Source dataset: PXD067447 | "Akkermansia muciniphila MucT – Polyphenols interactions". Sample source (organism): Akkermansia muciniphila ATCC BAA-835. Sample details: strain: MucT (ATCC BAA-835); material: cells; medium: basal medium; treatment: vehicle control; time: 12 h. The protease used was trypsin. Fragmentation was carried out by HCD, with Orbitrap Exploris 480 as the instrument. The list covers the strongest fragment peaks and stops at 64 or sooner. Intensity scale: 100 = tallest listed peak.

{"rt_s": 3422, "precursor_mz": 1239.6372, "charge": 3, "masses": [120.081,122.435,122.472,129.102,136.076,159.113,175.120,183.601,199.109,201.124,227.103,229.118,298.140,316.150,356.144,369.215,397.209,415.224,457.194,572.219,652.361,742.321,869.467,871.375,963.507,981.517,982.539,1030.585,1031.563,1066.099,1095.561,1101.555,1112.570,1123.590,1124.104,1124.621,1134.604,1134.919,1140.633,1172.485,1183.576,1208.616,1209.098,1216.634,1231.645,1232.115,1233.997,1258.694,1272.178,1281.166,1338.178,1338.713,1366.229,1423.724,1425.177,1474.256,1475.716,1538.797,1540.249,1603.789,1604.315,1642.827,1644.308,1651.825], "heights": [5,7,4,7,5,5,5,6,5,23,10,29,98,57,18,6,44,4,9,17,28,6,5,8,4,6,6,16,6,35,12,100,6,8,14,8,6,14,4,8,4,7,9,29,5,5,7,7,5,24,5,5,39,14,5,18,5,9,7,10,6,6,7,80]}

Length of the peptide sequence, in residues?
33 residues long.

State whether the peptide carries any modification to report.
No, none.

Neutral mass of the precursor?
Computed: 3715.890 Da. Method: (m/z − 1.00728) × 3.

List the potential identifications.
DLSVPEETDGLEGEDAPIIRLVQQMLTDAFKMR [high]

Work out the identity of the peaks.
{"120.081": "imm. F", "175.120": "y1", "199.109": "PE-CO internal", "201.124": "a2", "227.103": "PE internal", "229.118": "b2", "298.140": "b3-H2O", "316.150": "b3", "356.144": "PEE internal", "397.209": "b4-H2O", "415.224": "b4", "457.194": "PEET internal", "572.219": "PEETD internal", "652.361": "y5", "963.507": "y8-H2O", "981.517": "y8", "1030.585": "y17^2", "1066.099": "y18^2", "1112.570": "y9", "1123.590": "y19^2", "1216.634": "y21^2", "1272.178": "y22-H2O^2", "1281.166": "y22^2", "1366.229": "y24^2", "1423.724": "y25^2", "1474.256": "y26^2", "1475.716": "b27^2", "1538.797": "y27^2", "1642.827": "y29-H2O^2", "1651.825": "y29^2"}

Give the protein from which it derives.
Type II secretion system protein E (Amuc_1586, B2ULL9), residues 143 to 175.

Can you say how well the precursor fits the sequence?
Error in ppm: +12.4 (calculated m/z 1239.6218).

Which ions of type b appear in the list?
b2, b3, b4 and b27.

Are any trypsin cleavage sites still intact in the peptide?
The count is 2, after R20 and K31.